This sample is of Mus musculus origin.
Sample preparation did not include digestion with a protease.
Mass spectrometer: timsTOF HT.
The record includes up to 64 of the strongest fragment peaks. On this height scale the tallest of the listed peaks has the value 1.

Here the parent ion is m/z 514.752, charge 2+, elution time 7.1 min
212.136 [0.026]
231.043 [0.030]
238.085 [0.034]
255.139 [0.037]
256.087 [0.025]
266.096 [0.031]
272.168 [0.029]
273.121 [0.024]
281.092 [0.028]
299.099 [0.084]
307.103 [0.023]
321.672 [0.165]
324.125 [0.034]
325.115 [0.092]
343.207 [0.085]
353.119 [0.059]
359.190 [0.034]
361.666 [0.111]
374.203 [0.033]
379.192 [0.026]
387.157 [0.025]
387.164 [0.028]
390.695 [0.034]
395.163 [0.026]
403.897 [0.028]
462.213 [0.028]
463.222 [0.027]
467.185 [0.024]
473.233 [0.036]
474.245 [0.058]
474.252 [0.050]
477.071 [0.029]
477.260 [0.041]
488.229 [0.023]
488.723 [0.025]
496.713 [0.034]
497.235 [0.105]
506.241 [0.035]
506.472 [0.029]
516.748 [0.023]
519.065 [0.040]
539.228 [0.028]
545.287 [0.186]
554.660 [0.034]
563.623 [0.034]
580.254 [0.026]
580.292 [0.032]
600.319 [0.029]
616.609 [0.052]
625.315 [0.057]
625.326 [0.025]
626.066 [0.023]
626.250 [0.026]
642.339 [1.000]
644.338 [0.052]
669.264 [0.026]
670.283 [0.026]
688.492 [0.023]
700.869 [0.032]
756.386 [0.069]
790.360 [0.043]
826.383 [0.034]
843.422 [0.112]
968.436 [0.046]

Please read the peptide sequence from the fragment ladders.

Precursor neutral mass is 1027.489 Da (m/z 514.752, charge state 2+).

With water plus a proton (19.018) as the starting point, the y ladder from the C-terminus reads:
y2 272.168: +253.150 = a gap that may be P + R (this step gives no order)
y3 343.207: +71.039 = A
y4 474.252: +131.045 = M
y5 545.287: +71.035 = A
y6 642.339: +97.052 = P
y7 756.386: +114.047 = N
y8 843.422: +87.036 = S
From the last y ion to the intact peptide (MH+): 185.07 = a gap that may be A + N, or G + Q (this step gives no order)

b series (read from the N-terminus; start 1.007, a proton):
b 273.121: +272.114 = an open gap
b 387.164: +114.043 = N

The steps fix [185.07]SNPAMA[253.150], where a mass stands for residues that they leave open.

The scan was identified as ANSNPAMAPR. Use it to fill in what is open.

Gap 185.07 -> AN (185.080)
Gap 253.150 -> PR (253.154)
Calculated mass 1027.487 Da; observed 1027.489 Da.

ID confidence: firm
Annotated peaks:
m/z 272.168: y2
m/z 343.207: y3
m/z 474.252: y4
m/z 545.287: y5
m/z 642.339: y6
m/z 321.672: y6^2
m/z 756.386: y7
m/z 843.422: y8
m/z 273.121: b3
m/z 387.164: b4
m/z 625.315: y6-NH3
m/z 826.383: y8-NH3
m/z 467.185: b5-NH3
m/z 669.264: b7-NH3
m/z 506.241: p-NH3^2